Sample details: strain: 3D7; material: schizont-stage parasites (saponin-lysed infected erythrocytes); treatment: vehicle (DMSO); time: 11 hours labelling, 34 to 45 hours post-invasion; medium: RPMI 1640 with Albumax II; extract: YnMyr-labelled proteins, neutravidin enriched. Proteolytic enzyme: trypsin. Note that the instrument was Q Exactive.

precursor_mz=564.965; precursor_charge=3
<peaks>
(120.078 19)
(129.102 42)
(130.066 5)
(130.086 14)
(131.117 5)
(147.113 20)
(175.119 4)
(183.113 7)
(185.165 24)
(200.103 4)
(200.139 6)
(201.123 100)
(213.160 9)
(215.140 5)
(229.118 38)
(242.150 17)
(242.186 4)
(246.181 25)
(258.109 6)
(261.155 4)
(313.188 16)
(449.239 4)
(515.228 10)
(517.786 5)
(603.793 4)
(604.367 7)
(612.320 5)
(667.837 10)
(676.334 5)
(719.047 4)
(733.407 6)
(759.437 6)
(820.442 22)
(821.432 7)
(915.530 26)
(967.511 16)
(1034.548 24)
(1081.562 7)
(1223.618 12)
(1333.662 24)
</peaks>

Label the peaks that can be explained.
147.11 -> y1 +K; 604.37 -> y5; 733.41 -> y6 +E; 820.44 -> y7 +S; 967.51 -> y8 +F; 1081.56 -> y9 +N; 1223.62 -> y11 +AA; 612.32 -> y11++; 229.12 -> b2 +DL; 129.10 -> y1-H2O; 130.09 -> y1-NH3; 1333.66 -> y12-H2O; 667.84 -> y12-NH3++; 201.12 -> a2; 200.10 -> int. QA; 242.15 -> int. LQ; 242.19 -> int. IK; 313.19 -> int. LQA; 120.08 -> imm F

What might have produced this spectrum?
1) DLLQAANFSETDIKK - confident

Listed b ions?
b2.